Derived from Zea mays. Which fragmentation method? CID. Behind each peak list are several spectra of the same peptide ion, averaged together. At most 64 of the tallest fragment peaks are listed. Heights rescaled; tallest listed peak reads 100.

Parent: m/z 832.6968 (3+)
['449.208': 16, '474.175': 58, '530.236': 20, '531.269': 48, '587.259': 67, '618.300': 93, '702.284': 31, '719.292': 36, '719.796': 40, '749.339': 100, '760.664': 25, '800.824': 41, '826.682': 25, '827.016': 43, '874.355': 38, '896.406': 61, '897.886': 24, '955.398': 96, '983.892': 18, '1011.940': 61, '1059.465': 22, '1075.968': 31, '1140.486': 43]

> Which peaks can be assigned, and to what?
- 474.175: b4
- 530.236: y9^2+
- 531.269: y5
- 587.259: b5
- 618.300: y6
- 702.284: b6
- 719.292: b12^2+
- 719.796: b12^2+ M+1
- 749.339: y7
- 760.664: y19^3+
- 800.824: b13^2+
- 826.682: precursor-18^3+
- 827.016: precursor-17^3+
- 874.355: b14^2+
- 896.406: y8
- 897.886: y15^2+
- 955.398: y16^2+
- 1011.940: y17^2+
- 1059.465: y9
- 1075.968: y18^2+
- 1140.486: y19^2+

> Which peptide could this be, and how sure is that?
SEEQIDEDTKFDYFMSPSEAK (high, 99%)